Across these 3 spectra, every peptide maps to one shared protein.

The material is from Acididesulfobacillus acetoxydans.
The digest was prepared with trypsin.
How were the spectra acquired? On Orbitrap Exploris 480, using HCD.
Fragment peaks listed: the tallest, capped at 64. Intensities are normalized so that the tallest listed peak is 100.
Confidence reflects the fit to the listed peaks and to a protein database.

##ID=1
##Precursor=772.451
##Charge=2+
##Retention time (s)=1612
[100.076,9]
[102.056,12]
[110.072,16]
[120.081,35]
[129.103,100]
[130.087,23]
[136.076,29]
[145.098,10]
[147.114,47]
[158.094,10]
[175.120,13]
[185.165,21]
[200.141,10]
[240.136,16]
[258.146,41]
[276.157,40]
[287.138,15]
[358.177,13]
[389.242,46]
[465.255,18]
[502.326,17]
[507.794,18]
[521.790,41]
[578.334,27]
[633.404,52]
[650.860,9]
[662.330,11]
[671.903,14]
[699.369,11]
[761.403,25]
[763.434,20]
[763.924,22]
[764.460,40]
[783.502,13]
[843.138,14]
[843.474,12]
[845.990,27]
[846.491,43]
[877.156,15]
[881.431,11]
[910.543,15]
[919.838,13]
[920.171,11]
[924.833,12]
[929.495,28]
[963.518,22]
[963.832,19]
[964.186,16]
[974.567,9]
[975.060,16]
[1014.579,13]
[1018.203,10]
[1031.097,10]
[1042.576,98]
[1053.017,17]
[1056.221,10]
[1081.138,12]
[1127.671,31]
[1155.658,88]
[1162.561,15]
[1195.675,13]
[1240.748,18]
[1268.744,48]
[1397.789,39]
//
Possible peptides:
* YDVQRVPALILEK - 99%
Peaks accounted for:
ion	m/z
immonium E	102.056
y1-H2O+	129.103
y1-NH3+	130.087
immonium Y	136.076
y1+	147.114
y2-H2O+	258.146
y2+	276.157
y3+	389.242
y4+	502.326
b9++	521.790
b10++	578.334
y11++	633.404
b5+	662.330
b6+	761.403
y7+	783.502
b8+	929.495
a9+	1014.579
b9+	1042.576
a10+	1127.671
b10+	1155.658
a11+	1240.748
b11+	1268.744
b12+	1397.789

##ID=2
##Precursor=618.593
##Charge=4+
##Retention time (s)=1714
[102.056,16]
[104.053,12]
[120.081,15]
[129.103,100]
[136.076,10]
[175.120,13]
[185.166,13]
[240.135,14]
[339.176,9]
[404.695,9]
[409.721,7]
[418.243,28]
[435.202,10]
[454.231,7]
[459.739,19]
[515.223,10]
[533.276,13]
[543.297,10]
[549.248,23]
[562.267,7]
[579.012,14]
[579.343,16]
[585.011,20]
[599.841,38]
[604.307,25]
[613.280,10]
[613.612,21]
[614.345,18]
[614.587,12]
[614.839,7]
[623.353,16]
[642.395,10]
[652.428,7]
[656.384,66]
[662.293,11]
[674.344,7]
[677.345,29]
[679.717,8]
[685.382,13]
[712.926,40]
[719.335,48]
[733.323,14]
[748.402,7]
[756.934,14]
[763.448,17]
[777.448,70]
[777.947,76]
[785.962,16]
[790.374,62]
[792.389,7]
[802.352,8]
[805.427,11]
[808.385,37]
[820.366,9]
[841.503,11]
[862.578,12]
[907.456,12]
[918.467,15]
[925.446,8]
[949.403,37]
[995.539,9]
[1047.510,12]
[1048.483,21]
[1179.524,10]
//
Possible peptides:
* RYDVQRVPALILEKADADSGVR - 99%
Peaks accounted for:
ion	m/z
immonium E	102.056
immonium Y	136.076
y1+	175.120
b6++	409.721
y4+	418.243
b3+	435.202
y9++	459.739
y5+	533.276
b9++	543.297
b15+++	585.011
b10++	599.841
y6+	604.307
p-NH3++++	614.345
b16+++	623.353
b11++	656.384
y19+++	679.717
b18+++	685.382
b12++	712.926
y7+	719.335
b13++	777.448
b13++ iso1	777.947
y8+	790.374
b14++	841.503
y9+	918.467
y10+	1047.510
Another precursor seems to contribute: RQDDFASEVMKEMNR (3+, m/z 619.29): b4+ 515.223, y4+ 549.248, b5+ 662.293, y5+ 677.345, y6+ 808.385, b7+ 820.366, y7+ 907.456, b8+ 949.403, b10+ 1179.524

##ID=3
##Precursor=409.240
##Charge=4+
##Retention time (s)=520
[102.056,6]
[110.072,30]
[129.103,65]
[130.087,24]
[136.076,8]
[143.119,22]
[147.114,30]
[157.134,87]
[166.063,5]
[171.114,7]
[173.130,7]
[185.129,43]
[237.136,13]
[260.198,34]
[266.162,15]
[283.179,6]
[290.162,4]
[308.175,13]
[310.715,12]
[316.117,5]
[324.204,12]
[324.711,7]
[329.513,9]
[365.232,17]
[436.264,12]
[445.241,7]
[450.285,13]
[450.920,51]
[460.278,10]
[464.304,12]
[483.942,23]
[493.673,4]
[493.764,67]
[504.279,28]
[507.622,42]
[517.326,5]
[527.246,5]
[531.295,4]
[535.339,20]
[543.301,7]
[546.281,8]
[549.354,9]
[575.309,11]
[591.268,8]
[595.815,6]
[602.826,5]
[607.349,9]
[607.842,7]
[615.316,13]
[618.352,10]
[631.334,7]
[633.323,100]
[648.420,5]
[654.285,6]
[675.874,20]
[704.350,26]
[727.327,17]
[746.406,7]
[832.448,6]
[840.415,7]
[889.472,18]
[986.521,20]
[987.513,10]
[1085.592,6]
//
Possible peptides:
* LAVHKVPGKEDAELK - 99%
Peaks accounted for:
ion	m/z
immonium E	102.056
immonium H	110.072
y1-H2O+	129.103
y1-NH3+	130.087
internal AV-CO	143.119
y1+	147.114
a2+	157.134
internal AV	171.114
b2+	185.129
internal VH	237.136
y2+	260.198
internal HK	266.162
internal PGK	283.179
internal AVH	308.175
internal EDA	316.117
b6++	324.711
y9+++	329.513
internal VHK	365.232
y8++	445.241
y12+++	450.920
y4+	460.278
internal VHKV	464.304
y13+++	483.942
y9++	493.764
y14+++	507.622
internal PGKED	527.246
y10++	543.301
b5+	549.354
y5+	575.309
y11++	607.349
b6+	648.420
y12++	675.874
y6+	704.350
y7+	832.448
y8+	889.472
y9+	986.521
y10+	1085.592

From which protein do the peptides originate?
Glutaredoxin-related protein (DEACI_1336, A0A8S0W7Q1).

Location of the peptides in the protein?
LAVHKVPGKEDAELK (62-76), RYDVQRVPALILEKADADSGVR (77-98), YDVQRVPALILEK (78-90).

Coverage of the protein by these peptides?
Out of 149 residues, 37; that is 25%.